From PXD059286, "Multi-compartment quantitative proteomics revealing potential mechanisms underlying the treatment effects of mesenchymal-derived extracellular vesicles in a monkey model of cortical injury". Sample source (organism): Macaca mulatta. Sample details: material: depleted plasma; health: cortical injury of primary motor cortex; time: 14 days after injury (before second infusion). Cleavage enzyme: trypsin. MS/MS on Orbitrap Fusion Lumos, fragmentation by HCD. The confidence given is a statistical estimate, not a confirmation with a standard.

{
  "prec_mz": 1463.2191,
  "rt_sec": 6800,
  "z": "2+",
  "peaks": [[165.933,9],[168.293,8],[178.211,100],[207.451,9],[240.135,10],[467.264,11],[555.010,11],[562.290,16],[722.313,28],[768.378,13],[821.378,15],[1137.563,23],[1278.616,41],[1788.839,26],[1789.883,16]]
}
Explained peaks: b4 (467.264); y5 (562.290); y6 (722.313); y7 (821.378); b10 (1137.563); y22^2 (1278.616); y15 (1788.839)
Potential peptides:
- [Acetyl]-AQKPPAC[Carbamidomethyl]TLQPEC[Carbamidomethyl]VQQLLVC[Carbamidomethyl]SQEAK (high, 85%)
Molecular formula: C123H205N35O41S3
Calculated monoisotopic mass: 2924.4194 Da
Precursor error: +1.4 ppm
Share of listed intensity explained: 47%
Bond coverage: 6 of 24
Precursor neutral mass: 2924.424 Da